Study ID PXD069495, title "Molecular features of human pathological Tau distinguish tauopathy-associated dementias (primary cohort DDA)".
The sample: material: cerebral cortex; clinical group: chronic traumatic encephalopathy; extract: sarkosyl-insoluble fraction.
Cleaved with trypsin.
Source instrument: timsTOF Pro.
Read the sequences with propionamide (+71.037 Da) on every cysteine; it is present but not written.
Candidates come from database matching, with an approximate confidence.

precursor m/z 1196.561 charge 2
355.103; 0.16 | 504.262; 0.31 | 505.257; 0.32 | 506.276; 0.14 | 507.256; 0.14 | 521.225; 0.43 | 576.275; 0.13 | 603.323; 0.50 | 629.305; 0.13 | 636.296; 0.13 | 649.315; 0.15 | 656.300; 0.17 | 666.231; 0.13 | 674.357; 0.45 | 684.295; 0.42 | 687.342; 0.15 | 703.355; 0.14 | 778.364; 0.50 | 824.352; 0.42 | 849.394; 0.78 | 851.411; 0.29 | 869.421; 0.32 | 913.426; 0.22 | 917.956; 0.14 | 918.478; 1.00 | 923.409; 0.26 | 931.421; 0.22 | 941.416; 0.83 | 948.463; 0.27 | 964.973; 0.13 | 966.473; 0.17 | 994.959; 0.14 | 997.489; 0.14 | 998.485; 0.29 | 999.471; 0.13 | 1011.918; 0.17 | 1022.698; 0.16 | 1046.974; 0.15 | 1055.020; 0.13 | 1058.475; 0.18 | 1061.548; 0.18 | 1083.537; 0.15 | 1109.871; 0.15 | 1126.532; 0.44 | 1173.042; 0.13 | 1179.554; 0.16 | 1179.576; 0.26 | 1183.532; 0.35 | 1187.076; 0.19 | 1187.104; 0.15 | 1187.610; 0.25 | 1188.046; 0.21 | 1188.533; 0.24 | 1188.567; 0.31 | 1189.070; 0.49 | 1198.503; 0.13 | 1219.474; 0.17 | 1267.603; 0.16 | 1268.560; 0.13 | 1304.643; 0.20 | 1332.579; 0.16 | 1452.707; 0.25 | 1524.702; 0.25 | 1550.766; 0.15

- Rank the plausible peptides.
    IYEDYGTVFDQLVAEQSGTEK [99%]

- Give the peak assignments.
  649.315: y(6)
778.364: y(7)
849.394: y(8)
948.463: y(9)
1061.548: y(10)
1304.643: y(12)
1550.766: y(14)
1058.475: y(19)²⁺
521.225: b(4)
684.295: b(5)
941.416: b(8)
824.352: b(7)-H2O
923.409: b(8)-H2O
913.426: a(8)
1188.046: p-NH3²⁺
Further peaks fit a co-eluting peptide: YFTICGLQEGYEPFAVNTNR (2+, m/z 1197.06): y(5) 603.323, y(6) 674.357, b(7) 869.421, y(8) 918.478, y(11) 1267.603, y(13) 1524.702